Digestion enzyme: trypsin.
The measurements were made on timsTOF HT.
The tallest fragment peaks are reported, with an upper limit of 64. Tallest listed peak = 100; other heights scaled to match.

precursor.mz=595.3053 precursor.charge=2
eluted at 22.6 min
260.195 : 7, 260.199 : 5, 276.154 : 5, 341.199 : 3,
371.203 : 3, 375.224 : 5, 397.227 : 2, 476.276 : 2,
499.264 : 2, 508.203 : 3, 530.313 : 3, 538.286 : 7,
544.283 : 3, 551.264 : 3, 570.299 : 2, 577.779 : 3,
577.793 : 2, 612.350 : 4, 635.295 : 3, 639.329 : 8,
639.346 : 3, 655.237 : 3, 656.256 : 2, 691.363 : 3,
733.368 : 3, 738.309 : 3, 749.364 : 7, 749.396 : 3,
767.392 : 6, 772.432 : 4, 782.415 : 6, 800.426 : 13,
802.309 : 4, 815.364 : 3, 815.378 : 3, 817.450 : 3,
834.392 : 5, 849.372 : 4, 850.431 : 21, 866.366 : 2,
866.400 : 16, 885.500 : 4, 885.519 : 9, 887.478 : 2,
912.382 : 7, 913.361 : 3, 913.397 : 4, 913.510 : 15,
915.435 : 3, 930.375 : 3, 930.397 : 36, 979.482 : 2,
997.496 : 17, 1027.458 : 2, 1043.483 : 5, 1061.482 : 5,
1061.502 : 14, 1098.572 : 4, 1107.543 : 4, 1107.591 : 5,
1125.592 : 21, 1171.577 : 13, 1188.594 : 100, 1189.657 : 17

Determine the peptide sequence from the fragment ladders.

The 2+ precursor at m/z 595.3053 corresponds to a neutral mass of 1188.596 Da.

The y ions, taken from the C-terminus, build up from water plus a proton (19.018):
y2 260.195: +241.177 = a gap that may be K + L/I (this step gives no order)
y3 375.224: +115.029 = D
y4 538.286: +163.062 = Y
y5 639.329: +101.043 = T
y6 767.392: +128.063 = Q
y8 1061.502: +294.110 = a gap that may be F + M(+15.99), or M + Y (this step gives no order)
What remains between the final y ion and the whole peptide (MH+)? 128.10 = K

Beginning at a proton (1.007), read the b ions from the N-terminus:
b(n) 551.264: +550.257 = an unread stretch
b(n) 815.378: +264.114 = a gap that may be T + Y (this step gives no order)
b(n) 930.397: +115.019 = D
b(n) 1043.483: +113.086 = L/I
Gap from the last b ion to MH+ - H2O: 128.11 = K

The steps fix K[294.110]QTYDLK, where a mass stands for residues that they leave open. L is written for L/I.

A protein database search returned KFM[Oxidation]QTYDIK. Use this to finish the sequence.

294.110 = FM[Oxidation] (calculated 294.104)
Calculated mass 1188.585 Da; observed 1188.596 Da.

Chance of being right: 0.99
Annotation: 930.397 b7; 850.431 y7-64; 997.496 y8-64; 866.400 b7-64; 1061.502 y8; 639.329 y5; 912.382 b7-18; 538.286 y4; 260.195 y2; 767.392 y6; 375.224 y3; 1043.483 b8; 635.295 b5-17; 749.396 y6-18; 551.264 b4; 815.378 b6; 508.203 internal QTYD; 913.361 b7-17; 979.482 b8-64